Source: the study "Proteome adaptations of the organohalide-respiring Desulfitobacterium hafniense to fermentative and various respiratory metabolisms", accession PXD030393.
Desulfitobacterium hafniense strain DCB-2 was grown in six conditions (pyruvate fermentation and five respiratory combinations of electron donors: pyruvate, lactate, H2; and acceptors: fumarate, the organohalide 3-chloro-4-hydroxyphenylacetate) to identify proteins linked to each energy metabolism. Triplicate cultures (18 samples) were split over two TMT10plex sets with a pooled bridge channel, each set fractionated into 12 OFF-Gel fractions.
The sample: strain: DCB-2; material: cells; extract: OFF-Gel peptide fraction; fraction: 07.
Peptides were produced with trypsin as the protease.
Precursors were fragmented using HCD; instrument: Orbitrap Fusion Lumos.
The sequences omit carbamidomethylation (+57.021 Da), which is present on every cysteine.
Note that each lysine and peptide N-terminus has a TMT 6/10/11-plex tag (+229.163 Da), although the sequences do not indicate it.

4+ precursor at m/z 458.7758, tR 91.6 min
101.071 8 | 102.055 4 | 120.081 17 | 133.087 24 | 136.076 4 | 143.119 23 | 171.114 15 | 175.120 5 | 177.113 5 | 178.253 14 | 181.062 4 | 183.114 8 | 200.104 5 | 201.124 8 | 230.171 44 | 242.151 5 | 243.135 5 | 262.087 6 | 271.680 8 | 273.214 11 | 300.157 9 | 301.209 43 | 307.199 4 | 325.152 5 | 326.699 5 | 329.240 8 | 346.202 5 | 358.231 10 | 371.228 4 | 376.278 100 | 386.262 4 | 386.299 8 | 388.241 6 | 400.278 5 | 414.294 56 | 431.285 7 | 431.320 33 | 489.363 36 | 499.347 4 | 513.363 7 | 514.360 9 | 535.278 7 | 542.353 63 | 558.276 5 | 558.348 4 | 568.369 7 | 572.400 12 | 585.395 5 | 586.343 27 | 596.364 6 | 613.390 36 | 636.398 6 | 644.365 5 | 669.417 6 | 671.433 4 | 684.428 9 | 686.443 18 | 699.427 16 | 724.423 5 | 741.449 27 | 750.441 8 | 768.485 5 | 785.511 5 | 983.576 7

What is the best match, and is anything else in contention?
ALQAAGLEVNM[+15.9949]IK
Assignment confidence: 99%

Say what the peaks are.
| m/z | ion |
|---|---|
| 376.278 | y1 |
| 542.353 | b3 |
| 414.294 | b2 |
| 230.171 | cleaved tag |
| 301.209 | b1 |
| 613.390 | b4 |
| 489.363 | y2 |
| 741.449 | b6 |
| 143.119 | GL-CO internal |
| 686.443 | y4-CH4SO |
| 171.114 | GL internal |
| 572.400 | y3-CH4SO |
| 273.214 | a1 |
| 514.360 | a3 |
| 300.157 | GLE internal |
| 684.428 | b5 |
| 386.299 | a2 |
| 750.441 | y4 |
| 101.071 | imm. Q |
| 983.576 | b8 |
| 262.087 | NM[+15.9949] internal |
| 636.398 | y3 |
| 596.364 | b4-NH3 |
| 243.135 | LE internal |
| 242.151 | LQ internal |
| 785.511 | y5-CH4SO |
| 724.423 | b6-NH3 |
| 200.104 | QA internal |
| 585.395 | a4 |
| 102.055 | imm. E |

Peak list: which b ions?
b1, b2, b3, b4, b5, b6 and b8.

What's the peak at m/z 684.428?
m/z 684.428, ion b5, the first 5 residues (ALQAA), charge 1+.

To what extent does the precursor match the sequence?
The deviation from the calculated m/z of 458.7734 is +5.3 ppm.

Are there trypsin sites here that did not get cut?
None were missed.